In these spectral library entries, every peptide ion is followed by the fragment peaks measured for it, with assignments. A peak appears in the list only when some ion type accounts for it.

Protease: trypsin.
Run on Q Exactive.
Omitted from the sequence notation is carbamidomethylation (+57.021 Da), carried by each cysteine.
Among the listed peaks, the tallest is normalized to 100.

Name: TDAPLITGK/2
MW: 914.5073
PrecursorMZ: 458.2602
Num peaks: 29
129.10 31 y1-H2O
130.09 15 y1-NH3
141.10 9 internal AP-CO
147.11 24 y1
159.08 4 internal TG
169.10 12 internal AP
183.15 27 internal PL-CO
187.14 5 internal IT-CO
189.09 42 a2
199.07 4 b2-H2O
204.13 19 y2
211.14 45 internal PL
215.14 5 internal IT
217.08 100 b2
270.11 6 b3-H2O
282.18 12 internal APL
284.12 5 internal DAP
287.17 3 y3-H2O
288.12 3 b3
305.18 56 y3
324.23 11 internal PLI
395.26 3 internal APLI
397.21 3 internal DAPL
418.27 29 y4
425.27 2 internal PLIT
531.35 17 y5
628.40 58 y6
699.44 18 y7
814.46 4 y8
Conf.: 99%